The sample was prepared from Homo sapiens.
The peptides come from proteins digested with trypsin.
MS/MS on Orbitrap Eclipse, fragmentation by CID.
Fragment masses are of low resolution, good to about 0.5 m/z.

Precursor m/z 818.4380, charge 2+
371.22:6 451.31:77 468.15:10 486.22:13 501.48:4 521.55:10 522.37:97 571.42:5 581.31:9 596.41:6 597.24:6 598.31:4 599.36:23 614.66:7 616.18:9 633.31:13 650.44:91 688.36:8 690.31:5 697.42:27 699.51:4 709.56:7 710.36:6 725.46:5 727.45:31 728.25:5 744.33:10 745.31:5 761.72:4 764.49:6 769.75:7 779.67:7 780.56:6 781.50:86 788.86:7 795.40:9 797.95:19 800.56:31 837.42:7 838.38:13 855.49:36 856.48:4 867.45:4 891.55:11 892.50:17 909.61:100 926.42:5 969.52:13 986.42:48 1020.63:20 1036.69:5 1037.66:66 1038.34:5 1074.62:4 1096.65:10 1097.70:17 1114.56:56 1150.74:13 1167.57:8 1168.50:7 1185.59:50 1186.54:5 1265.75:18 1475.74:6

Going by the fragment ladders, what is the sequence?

The precursor, m/z 818.4380 with charge state 2+, has neutral mass 1634.861 Da.

y series read C-terminus first; origin at water plus a proton (19.018):
y1 451.31: +432.29 = K(+304.21)
y2 522.37: +71.06 = A
y3 650.44: +128.07 = Q
y4 781.50: +131.06 = M
y5 909.61: +128.11 = Q
y6 1037.66: +128.05 = Q
y7 1150.74: +113.08 = L/I
y8 1265.75: +115.01 = D
The last y ion falls 370.12 short of MH+, which corresponds to an unresolved gap

With a proton (1.007) as the starting point, the b ladder from the N-terminus reads:
b ion 371.22: +370.21 = an unresolved gap
b ion 486.22: +115.00 = D
b ion 599.36: +113.14 = L/I
b ion 727.45: +128.09 = Q
b ion 855.49: +128.04 = Q
b ion 986.42: +130.93 = M
b ion 1114.56: +128.14 = Q
b ion 1185.59: +71.03 = A
(MH+ - H2O) less the final b ion: 432.27 = K(+304.21)

The steps fix [370.21 Da]DLQQMQAK[TMTpro], where a mass stands for residues that they leave open. Any L could be I.

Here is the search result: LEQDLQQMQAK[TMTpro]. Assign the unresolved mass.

370.21: LEQ, 370.185 by calculation
Total: 1634.862 Da calculated, 1634.861 Da from the precursor.

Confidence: firm, 99%
Identified fragments: y_1 at 451.31 | y_2 at 522.37 | y_3 at 650.44 | y_4 at 781.50 | y_5 at 909.61 | y_6 at 1037.66 | y_7 at 1150.74 | y_8 at 1265.75 | y_9++ at 697.42 | b_3 at 371.22 | b_4 at 486.22 | b_5 at 599.36 | b_6 at 727.45 | b_7 at 855.49 | b_8 at 986.42 | b_9 at 1114.56 | b_10 at 1185.59 | y_4-NH3 at 764.49 | y_5-H2O at 891.55 | y_5-NH3 at 892.50 | y_6-NH3 at 1020.63 | b_4-H2O at 468.15 | b_5-H2O at 581.31 | b_7-H2O at 837.42 | b_7-NH3 at 838.38 | b_8-NH3 at 969.52 | b_9-H2O at 1096.65 | b_10-H2O at 1167.57 | a_5 at 571.42 | y_8++ or y_3-NH3 at 633.31 | b_6 isotope at 728.25 | b_7 isotope at 856.48 | b_10 isotope at 1186.54